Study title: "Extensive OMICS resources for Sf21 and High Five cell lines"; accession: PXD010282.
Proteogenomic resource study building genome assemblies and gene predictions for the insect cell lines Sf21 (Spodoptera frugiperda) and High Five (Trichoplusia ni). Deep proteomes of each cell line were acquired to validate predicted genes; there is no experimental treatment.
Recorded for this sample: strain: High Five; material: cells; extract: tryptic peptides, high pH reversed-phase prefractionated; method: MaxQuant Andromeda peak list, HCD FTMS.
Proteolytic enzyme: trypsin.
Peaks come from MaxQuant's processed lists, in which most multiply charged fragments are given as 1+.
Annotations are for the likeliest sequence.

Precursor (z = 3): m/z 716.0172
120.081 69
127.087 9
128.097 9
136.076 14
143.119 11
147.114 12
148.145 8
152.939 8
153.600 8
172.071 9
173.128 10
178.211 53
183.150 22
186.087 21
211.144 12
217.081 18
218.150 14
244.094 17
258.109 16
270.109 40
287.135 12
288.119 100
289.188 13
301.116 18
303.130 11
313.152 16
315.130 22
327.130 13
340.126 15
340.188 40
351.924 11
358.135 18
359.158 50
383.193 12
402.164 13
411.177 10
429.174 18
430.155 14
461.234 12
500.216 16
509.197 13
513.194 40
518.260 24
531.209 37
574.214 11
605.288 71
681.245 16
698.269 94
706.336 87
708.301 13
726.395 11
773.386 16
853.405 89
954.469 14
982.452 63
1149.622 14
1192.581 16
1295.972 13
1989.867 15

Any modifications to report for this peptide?
Modifications to report: none.

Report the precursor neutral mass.
2145.030 Da, which is the difference m/z − 1.00728 multiplied by 3.

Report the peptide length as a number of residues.
Its length is 20 residues.

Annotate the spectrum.
147.114  y1
218.150  y2
289.188  y3
461.234  y5
518.260  y6
605.288  y7
706.336  y8
853.405  y9
982.452  y10
1192.581  y12
954.469  b8
143.119  a2
244.094  int GDA
258.109  int DAA
301.116  int GGDA
303.130  int TSGG
315.130  int GDAA
340.188  int PLE
120.081  imm(F)
136.076  imm(Y)

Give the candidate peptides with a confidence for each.
* AVEQYYSLPLEFTSGGDAAK (0.99)

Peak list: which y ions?
y1, y2, y3, y5, y6, y7, y8, y9, y10 and y12.

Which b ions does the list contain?
b8.

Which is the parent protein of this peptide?
Sedoheptulokinase (LOC113507645, A0A7E5WZM6, Trichoplusia ni), residues 433 to 452.

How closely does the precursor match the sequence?
Using the theoretical m/z of 716.0161, one obtains an error of +1.5 ppm.